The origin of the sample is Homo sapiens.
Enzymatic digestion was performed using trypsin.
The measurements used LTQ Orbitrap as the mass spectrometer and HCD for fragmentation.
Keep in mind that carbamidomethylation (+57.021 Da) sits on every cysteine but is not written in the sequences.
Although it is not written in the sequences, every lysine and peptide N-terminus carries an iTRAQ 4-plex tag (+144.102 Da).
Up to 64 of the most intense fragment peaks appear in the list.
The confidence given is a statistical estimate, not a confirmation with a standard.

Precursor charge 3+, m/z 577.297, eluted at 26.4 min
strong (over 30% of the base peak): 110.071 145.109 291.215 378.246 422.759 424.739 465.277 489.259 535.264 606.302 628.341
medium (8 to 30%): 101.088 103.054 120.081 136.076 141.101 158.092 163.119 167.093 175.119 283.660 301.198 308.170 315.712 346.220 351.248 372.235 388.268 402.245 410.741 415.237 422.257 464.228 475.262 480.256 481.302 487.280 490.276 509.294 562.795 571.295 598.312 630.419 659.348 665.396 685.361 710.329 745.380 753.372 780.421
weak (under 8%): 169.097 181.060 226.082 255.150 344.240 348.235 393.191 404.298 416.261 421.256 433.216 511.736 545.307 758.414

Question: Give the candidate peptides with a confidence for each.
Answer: TKNSEEFAAAMSR (99%)

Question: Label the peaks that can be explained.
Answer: b6²⁺ 489.259, tag ion 145.109, b5²⁺ 424.739, y6 606.302, y5 535.264, y1 175.119, y4 464.228, b7²⁺ 562.795, Imm-F 120.081, y7 753.372, y1-NH3 158.092, b8²⁺ 598.312, b6-H2O²⁺ 480.256, p-H2O³⁺ 571.295, y3 393.191

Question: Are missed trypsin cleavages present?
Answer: 1; cleavage was missed after K2.

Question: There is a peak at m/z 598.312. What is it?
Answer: Peak m/z 598.312 -> b8²⁺: the first 8 residues (TKNSEEFA), charge 2+.

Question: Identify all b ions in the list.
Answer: b5, b6, b7 and b8.